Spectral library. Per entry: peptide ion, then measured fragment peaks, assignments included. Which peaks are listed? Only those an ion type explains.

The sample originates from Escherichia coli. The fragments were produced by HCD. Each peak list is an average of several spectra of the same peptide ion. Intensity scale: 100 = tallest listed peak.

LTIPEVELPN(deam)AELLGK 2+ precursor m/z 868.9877
129.103: 39.3 "y1-H2O";
130.087: 16.0 "y1-NH3";
147.113: 21.2 "y1";
186.124: 8.8 "y2-H2O";
187.144: 26.9 "a2";
197.129: 48.6 "b2-H2O";
204.135: 16.4 "y2";
215.140: 79.2 "b2";
284.125: 23.4 "int PN(deam)A";
310.213: 36.9 "b3-H2O";
314.172: 11.7 "int AEL";
583.325: 11.2 "y11-H2O^2+";
705.380: 26.0 "y13^2+";
705.881: 31.5 "y13^2+ iso1";
842.466: 100.0 "y8";
955.545: 19.4 "y9";
956.536: 16.7 "y9 iso1";
1084.591: 25.3 "y10";
1183.658: 21.1 "y11";
1409.750: 30.5 "y13";
1410.755: 31.8 "y13 iso1"
Confidence: secure